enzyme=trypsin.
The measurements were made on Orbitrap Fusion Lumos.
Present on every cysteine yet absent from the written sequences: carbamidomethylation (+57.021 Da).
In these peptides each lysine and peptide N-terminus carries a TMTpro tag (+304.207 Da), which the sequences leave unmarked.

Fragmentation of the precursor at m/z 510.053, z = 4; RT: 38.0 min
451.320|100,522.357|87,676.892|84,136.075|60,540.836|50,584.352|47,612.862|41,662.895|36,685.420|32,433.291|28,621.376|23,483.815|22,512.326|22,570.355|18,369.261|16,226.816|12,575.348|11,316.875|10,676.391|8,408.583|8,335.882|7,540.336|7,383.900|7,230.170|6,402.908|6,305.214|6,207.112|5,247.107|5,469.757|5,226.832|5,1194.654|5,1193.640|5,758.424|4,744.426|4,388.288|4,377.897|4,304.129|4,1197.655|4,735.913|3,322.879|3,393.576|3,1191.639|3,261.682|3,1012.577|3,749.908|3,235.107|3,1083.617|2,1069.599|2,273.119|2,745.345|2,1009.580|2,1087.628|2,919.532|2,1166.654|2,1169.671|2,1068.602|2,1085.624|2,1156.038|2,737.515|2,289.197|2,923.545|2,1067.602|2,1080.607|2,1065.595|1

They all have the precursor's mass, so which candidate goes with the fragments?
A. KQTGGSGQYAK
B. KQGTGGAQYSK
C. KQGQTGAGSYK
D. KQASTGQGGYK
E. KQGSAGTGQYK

A, namely KQTGGSGQYAK. Number of matched b and y ions: 14 for A, 6 for B, 5 for C, 5 for D and 5 for E.

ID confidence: very high
Annotation: 451.320 is y1+ | 522.357 is y2+ | 676.892 is b8++ | 136.075 is imm(Y) | 540.836 is b5++ | 584.352 is b6++ | 612.862 is b7++ | 685.420 is y3+ | 433.291 is b2++ | 483.815 is b3++ | 512.326 is b4++ | 369.261 is b1++ | 575.348 is b6-H2O++ | 305.214 is whole tag | 207.112 is internal YA-CO | 758.424 is b9++ | 261.682 is y2++ | 749.908 is b9-NH3++ | 235.107 is internal YA | 273.119 is internal SGQ | 737.515 is b1+